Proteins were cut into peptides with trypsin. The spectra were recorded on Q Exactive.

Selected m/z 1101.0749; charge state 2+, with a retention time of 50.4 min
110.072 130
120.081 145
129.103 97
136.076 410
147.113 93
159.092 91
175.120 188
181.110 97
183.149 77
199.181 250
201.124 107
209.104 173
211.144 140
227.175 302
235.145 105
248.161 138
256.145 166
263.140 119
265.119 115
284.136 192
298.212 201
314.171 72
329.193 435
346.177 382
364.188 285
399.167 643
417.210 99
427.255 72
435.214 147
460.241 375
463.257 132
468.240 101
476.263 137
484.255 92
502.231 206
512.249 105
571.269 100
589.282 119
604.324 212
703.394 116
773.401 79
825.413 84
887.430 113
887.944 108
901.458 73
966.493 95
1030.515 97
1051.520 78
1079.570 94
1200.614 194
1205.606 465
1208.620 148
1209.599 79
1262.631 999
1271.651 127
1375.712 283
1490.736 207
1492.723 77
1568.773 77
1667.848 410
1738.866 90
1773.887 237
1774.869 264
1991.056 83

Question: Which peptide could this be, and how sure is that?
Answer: {"VTYVAPADLAGLEQAIEPDTK": 0.99}

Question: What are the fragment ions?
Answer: 129.103: y1-H2O, 136.076: imm Y, 147.113: y1, 201.124: b2, 248.161: y2, 314.171: int AIE, 346.177: b3-H2O, 364.188: b3, 460.241: y4, 463.257: b4, 571.269: y5-H2O, 589.282: y5, 773.401: y7, 901.458: y8, 1030.515: y9, 1200.614: y11, 1271.651: y12, 1667.848: y16